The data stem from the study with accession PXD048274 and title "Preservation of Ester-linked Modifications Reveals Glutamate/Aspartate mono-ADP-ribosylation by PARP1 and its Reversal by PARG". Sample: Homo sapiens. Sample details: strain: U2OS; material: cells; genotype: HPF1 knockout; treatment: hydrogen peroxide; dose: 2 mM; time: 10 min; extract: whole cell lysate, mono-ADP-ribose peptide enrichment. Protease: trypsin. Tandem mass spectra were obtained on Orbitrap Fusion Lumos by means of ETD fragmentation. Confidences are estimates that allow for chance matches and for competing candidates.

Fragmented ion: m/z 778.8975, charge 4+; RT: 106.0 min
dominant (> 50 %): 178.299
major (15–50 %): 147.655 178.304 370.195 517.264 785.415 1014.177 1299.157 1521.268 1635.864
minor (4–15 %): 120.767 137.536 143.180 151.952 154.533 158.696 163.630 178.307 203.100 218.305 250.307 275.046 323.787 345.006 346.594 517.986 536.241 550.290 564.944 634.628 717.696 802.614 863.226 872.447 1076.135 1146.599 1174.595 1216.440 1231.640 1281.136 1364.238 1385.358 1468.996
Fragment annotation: 370.195 z3 +NPR | 517.264 z4 +F | 785.415 c8 | 872.447 c9 +S | 1299.157 c24++
First choice: GEVAPDAKSFVLNLGKDSNNLC(cam)LHFNPR
Probability correct: 60%
Runners-up: none of these (confidence 40%)
Precursor neutral mass: 3111.561 Da